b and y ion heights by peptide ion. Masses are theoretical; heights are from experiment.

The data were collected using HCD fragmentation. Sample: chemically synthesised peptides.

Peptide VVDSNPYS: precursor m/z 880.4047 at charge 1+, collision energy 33
199.14=29% "b2"
269.11=25% "y2"
314.17=26% "b3"
366.17=100% "y3"
401.20=9% "b4"
480.21=14% "y4"
515.25=16% "b5"
612.30=5% "b6"

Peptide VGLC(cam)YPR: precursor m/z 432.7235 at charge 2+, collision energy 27
157.10=12% "b2"
175.12=3% "y1"
270.18=4% "b3"
272.17=11% "y2"
298.14=8% "y4^2+"
354.68=13% "y5^2+"
383.19=2% "y6^2+"
430.21=2% "b4"
435.24=26% "y3"
595.27=73% "y4"
708.35=26% "y5"
765.37=100% "y6"

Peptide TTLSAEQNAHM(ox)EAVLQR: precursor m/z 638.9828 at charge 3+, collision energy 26
203.10=29% "b2"
303.18=2% "y2"
316.19=2% "b3"
403.22=4% "b4"
416.26=5% "y3"
500.26=4% "y8^2+"
515.33=2% "y4"
535.77=2% "y9^2+"
586.37=3% "y5"
592.80=5% "y10^2+"
603.30=1% "b6"
656.82=8% "y11^2+"
715.41=2% "y6"
721.35=21% "y12^2+"
756.86=39% "y13^2+"
800.38=100% "y14^2+"
856.92=70% "y15^2+"
862.45=4% "y7"
907.45=3% "y16^2+"
999.50=3% "y8"
1184.58=1% "y10"

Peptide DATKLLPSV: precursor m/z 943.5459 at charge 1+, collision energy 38
187.07=26% "b2"
205.12=5% "y2"
288.12=32% "b3"
302.17=25% "y3"
415.26=4% "y4"
416.21=23% "b4"
529.30=100% "b5"
642.38=15% "b6"

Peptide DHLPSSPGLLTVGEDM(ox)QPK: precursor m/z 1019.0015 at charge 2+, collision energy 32
244.17=11% "y2"
253.09=100% "b2"
366.18=74% "b3"
519.26=7% "y4"
550.26=1% "b5"
637.29=3% "b6"
700.86=3% "y13^2+"
763.33=1% "y6"
820.35=10% "y7"
836.42=3% "y16^2+"
892.96=2% "y17^2+"
904.45=2% "b9"
919.42=4% "y8"
1017.54=1% "b10"
1020.47=7% "y9"
1133.55=4% "y10"
1303.66=1% "y12"
1400.71=9% "y13"
1487.74=2% "y14"
1671.83=16% "y16"

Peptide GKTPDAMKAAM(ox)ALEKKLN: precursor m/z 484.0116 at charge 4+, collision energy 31
133.06=19% "y1"
168.12=3% "y4^3+"
186.12=63% "b2"
246.14=5% "y2"
251.67=1% "y4^2+"
287.17=20% "b3"
316.19=2% "y5^2+"
372.73=6% "y6^2+"
373.52=5% "b11^3+"
374.24=9% "y3"
408.25=3% "y7^2+"
411.57=7% "y11^3+"
450.73=1% "b9^2+"
455.25=4% "y12^3+"
478.93=24% "y13^3+"
481.77=4% "y8^2+"
486.25=10% "b10^2+"
499.25=9% "b5"
502.33=13% "y4"
517.29=14% "y9^2+"
549.62=100% "y15^3+"
552.81=26% "y10^2+"
559.77=7% "b11^2+"
563.30=6% "b16^3+"
570.29=5% "b6"
583.31=88% "y16^3+"
595.29=10% "b12^2+"
601.00=2% "b17^3+"
616.86=23% "y11^2+"
631.38=23% "y5"
682.38=7% "y12^2+"
717.89=9% "y13^2+"
744.46=5% "y6"
775.41=17% "y14^2+"
815.50=4% "y7"
823.93=4% "y15^2+"

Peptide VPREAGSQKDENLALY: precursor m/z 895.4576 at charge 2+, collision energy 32
182.08=10% "y1"
295.17=19% "y2"
353.23=11% "b3"
477.26=3% "b9^2+"
482.27=14% "b4"
534.78=34% "b10^2+"
553.31=21% "b5"
599.30=36% "b11^2+"
610.33=21% "b6"
654.83=16% "y12^2+"
656.32=61% "b12^2+"
697.36=27% "b7"
712.86=75% "b13^2+"
748.38=100% "b14^2+"
804.92=68% "b15^2+"
825.42=72% "b8"
845.92=5% "y15^2+"
953.52=39% "b9"
1068.54=38% "b10"
1197.59=22% "b11"
1311.63=12% "b12"
1424.71=8% "b13"

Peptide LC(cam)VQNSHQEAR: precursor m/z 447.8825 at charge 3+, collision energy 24
175.12=4% "y1"
246.16=9% "y2"
274.12=29% "b2"
320.66=3% "y5^2+"
373.19=2% "b3"
375.20=4% "y3"
421.20=7% "y7^2+"
485.23=13% "y8^2+"
503.26=5% "y4"
534.76=100% "y9^2+"
614.78=68% "y10^2+"
640.32=4% "y5"
727.35=6% "y6"
841.39=14% "y7"
969.45=4% "y8"